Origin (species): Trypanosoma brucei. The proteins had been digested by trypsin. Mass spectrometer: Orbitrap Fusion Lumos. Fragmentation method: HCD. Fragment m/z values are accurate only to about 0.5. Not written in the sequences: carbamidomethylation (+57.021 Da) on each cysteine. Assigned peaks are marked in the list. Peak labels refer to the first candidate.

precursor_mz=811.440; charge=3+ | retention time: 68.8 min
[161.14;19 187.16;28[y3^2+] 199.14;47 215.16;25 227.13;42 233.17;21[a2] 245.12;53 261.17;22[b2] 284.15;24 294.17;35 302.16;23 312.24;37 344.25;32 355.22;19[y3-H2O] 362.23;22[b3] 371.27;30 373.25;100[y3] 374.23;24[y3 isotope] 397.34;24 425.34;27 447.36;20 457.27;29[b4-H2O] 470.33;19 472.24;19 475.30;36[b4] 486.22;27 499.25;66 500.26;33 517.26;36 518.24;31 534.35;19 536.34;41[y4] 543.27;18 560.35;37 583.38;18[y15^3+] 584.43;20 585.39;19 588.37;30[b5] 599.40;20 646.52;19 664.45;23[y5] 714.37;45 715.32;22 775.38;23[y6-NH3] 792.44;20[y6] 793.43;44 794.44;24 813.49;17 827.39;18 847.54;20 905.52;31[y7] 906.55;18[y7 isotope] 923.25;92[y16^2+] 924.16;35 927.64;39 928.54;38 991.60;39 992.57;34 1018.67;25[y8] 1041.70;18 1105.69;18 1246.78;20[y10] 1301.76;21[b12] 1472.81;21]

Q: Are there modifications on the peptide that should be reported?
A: None to report.

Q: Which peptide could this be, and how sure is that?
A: YPTLIPEGSDLDLLLQKYPEK - confident

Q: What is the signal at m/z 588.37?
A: Ion b5 is the peak at m/z 588.37: the first 5 residues (YPTLI), charge 1+.